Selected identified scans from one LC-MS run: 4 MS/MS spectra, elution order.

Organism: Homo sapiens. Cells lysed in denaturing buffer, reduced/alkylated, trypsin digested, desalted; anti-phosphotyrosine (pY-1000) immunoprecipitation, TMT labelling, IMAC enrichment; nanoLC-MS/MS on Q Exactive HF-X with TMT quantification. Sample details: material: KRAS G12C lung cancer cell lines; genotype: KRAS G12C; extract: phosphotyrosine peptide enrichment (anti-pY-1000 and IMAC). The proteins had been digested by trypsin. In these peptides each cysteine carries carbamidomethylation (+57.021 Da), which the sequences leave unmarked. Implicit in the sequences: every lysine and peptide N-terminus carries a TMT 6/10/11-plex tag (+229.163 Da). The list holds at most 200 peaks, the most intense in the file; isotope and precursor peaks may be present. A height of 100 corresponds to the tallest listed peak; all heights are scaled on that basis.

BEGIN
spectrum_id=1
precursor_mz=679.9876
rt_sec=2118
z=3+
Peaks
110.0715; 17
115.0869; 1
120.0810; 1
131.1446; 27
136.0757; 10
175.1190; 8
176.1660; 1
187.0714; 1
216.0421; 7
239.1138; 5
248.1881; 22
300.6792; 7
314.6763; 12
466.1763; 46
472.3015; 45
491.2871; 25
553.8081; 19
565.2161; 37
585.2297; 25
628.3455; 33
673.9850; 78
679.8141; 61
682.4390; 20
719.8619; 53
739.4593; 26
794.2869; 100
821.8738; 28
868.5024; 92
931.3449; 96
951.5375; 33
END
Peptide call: LEPLGETHHNDFY(+79.97)R via the M+1 peak (confidence 0.99)
Formula: C85[13C]4H131N23[15N]O29P; Theoretical neutral mass: 2035.9356 Da
Peaks accounted for:
| m/z | ion |
|---|---|
| 110.0715 | imm H |
| 120.0810 | imm F |
| 131.1446 | reporter ion |
| 136.0757 | imm Y |
| 175.1190 | y1 |
| 187.0714 | internal GE |
| 216.0421 | imm Y(ph) |
| 239.1138 | internal TH |
| 466.1763 | y6 2+ |
| 472.3015 | b2 |
| 553.8081 | b8 2+ |
| 565.2161 | y3 |
| 585.2297 | y8 2+ |
| 673.9850 | precursor-NH3 3+ |
| 682.4390 | b4 |
| 739.4593 | b5 |
| 794.2869 | y5 |
| 868.5024 | b6 |
| 931.3449 | y6 |
| 951.5375 | b7-H2O |

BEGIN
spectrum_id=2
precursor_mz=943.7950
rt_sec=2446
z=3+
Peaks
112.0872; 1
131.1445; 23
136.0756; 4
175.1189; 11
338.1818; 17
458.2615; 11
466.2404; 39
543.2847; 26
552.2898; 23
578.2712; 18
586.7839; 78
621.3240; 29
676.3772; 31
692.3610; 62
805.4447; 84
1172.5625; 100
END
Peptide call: NNYALNTTATYAEPY(+79.97)RPIQYR via the M+1 peak (confidence 0.85)
Formula: C121[13C]4H188N32[15N]O40P; Theoretical neutral mass: 2827.3533 Da
Peaks accounted for:
| m/z | ion |
|---|---|
| 112.0872 | imm R-NH3 |
| 131.1445 | reporter ion |
| 136.0756 | imm Y |
| 175.1189 | y1 |
| 338.1818 | y2 |
| 458.2615 | b2 |
| 466.2404 | y3 |
| 578.2712 | y8-NH3 2+ |
| 586.7839 | y8 2+ |
| 621.3240 | b3 |
| 676.3772 | y5 |
| 692.3610 | b4 |
| 805.4447 | b5 |
| 1172.5625 | y8 |

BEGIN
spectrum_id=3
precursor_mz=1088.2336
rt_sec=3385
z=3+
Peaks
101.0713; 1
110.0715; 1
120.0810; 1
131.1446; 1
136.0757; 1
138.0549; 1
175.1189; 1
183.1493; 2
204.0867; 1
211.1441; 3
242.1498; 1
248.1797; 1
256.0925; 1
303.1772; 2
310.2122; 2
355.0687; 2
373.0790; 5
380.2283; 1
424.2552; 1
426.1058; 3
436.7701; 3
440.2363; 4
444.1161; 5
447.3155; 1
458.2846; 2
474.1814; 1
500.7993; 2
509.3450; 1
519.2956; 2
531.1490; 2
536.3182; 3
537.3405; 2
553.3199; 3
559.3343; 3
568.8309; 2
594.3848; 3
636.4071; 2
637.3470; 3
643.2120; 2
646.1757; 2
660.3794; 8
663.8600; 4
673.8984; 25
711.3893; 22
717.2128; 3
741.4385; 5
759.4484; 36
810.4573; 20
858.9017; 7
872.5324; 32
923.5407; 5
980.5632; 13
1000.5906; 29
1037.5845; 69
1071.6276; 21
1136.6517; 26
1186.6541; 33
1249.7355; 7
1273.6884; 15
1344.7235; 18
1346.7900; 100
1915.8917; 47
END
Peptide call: EVTTVLQADSAEY(+79.97)AQPLVGGIVGTLHQR via the M+1 peak (confidence 0.98)
Formula: C137[13C]4H231N37[15N]O48P; Theoretical neutral mass: 3260.6645 Da
Peaks accounted for:
| m/z | ion |
|---|---|
| 101.0713 | imm Q |
| 110.0715 | imm H |
| 131.1446 | reporter ion |
| 136.0757 | imm Y |
| 175.1189 | y1 |
| 183.1493 | internal PL-CO |
| 211.1441 | internal PL |
| 242.1498 | internal LQ |
| 303.1772 | y2 |
| 310.2122 | internal PLV |
| 355.0687 | internal EY(+79.97)-H2O |
| 373.0790 | internal EY(+79.97) |
| 424.2552 | internal PLVGG |
| 426.1058 | internal AEY(+79.97)-H2O |
| 440.2363 | y3 |
| 444.1161 | internal AEY(+79.97) |
| 458.2846 | b2 |
| 519.2956 | y10 2+ |
| 531.1490 | internal SAEY(+79.97) |
| 537.3405 | internal PLVGGI |
| 553.3199 | y4 |
| 559.3343 | b3 |
| 568.8309 | y11 2+ |
| 637.3470 | y5-NH3 |
| 660.3794 | b4 |
| 673.8984 | y13 2+ |
| 711.3893 | y6 |
| 741.4385 | b5-H2O |
| 759.4484 | b5 |
| 810.4573 | y7 |
| 872.5324 | b6 |
| 923.5407 | y8 |
| 980.5632 | y9 |
| 1000.5906 | b7 |
| 1037.5845 | y10 |
| 1071.6276 | b8 |
| 1136.6517 | y11 |
| 1186.6541 | b9 |
| 1249.7355 | y12 |
| 1273.6884 | b10 |
| 1344.7235 | b11 |
| 1346.7900 | y13 |
| 1915.8917 | b15 |

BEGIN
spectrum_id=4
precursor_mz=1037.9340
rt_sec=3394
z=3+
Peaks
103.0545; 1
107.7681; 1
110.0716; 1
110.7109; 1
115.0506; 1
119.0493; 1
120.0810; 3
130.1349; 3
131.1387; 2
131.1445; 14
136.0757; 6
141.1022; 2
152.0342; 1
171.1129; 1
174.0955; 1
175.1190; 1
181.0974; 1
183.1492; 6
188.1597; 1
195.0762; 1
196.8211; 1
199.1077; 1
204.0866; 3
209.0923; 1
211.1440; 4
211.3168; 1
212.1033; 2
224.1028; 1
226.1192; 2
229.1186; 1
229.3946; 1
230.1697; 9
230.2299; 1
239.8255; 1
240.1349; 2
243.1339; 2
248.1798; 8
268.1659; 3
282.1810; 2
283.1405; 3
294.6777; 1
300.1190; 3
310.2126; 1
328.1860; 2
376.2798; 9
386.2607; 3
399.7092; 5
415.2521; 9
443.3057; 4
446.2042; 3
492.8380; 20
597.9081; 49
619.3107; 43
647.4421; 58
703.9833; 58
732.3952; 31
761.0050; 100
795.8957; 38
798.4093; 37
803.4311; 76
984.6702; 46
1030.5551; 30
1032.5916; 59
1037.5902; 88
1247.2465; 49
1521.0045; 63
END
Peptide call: NAIKVPIVINPNAYDNLAIY(+79.97)K via the M+1 peak (confidence 0.99)
Formula: C133[13C]12H236N30[15N]3O39P; Theoretical neutral mass: 3109.7549 Da
Peaks accounted for:
| m/z | ion |
|---|---|
| 130.1349 | reporter ion |
| 131.1387 | reporter ion |
| 131.1445 | reporter ion |
| 136.0757 | imm Y |
| 183.1492 | internal PI-CO |
| 211.1440 | internal PI |
| 212.1033 | internal NP |
| 230.1697 | tag ion |
| 283.1405 | internal PNA |
| 310.2126 | internal VPI |
| 376.2798 | y1 |
| 415.2521 | b2 |
| 443.3057 | b4 2+ |
| 446.2042 | internal PNAY |
| 492.8380 | b5 2+ |
| 597.9081 | b7 2+ |
| 619.3107 | y2 |
| 647.4421 | b8 2+ |
| 703.9833 | b9 2+ |
| 732.3952 | y3 |
| 761.0050 | b10 2+ |
| 795.8957 | y11 2+ |
| 803.4311 | y4 |
| 984.6702 | b5 |
| 1030.5551 | y6 |
| 1521.0045 | b10 |